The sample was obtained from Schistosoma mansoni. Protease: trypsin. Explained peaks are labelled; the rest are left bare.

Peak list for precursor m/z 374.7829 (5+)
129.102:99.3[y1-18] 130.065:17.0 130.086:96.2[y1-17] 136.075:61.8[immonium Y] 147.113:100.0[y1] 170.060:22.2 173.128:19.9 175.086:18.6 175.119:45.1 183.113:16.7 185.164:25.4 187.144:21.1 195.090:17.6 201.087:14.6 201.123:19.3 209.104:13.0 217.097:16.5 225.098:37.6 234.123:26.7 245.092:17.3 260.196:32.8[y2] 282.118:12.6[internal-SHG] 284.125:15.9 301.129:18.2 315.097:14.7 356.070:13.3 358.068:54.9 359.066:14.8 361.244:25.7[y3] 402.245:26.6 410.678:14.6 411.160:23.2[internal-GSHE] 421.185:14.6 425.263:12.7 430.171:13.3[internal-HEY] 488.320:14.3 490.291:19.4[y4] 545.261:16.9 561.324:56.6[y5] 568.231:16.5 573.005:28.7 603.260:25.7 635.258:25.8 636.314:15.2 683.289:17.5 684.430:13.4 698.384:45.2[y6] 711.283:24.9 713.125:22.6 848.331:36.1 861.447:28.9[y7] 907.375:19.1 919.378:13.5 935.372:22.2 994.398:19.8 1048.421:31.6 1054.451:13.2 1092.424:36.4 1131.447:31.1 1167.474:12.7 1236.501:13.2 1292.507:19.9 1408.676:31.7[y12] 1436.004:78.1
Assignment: LNFSHGSHEYHAETIK
Chance of being right: 0.99
Modified residues: none; Calculated monoisotopic mass: 1868.8806 Da; Mass error: -1.3 ppm; Share of listed intensity explained: 37%; Taxon: Schistosoma mansoni; Precursor neutral mass: 1868.878 Da; Stretches of unproven order: L1-S4, H5-E9